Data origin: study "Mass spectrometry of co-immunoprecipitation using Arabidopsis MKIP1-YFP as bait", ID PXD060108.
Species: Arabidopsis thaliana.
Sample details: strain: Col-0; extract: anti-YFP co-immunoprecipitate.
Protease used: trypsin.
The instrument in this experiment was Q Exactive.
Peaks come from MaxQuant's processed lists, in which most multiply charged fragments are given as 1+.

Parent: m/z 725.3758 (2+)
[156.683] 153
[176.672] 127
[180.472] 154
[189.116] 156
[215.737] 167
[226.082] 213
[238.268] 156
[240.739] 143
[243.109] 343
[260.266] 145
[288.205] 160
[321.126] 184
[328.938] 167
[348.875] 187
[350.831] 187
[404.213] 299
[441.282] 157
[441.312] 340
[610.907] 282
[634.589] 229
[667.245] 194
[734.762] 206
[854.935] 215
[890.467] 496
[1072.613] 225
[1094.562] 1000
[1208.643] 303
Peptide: NQIGFNSNSLSIR - 0.90
Modifications: none
Elemental formula: C61H100N20O21
Precursor mass error: -0.1 ppm
Bonds covered: 4 of 12
Precursor neutral mass: 1448.737 Da
Peak labels: 226.082 is b2-17; 243.109 is b2; 288.205 is y2; 890.467 is y8; 1094.562 is y10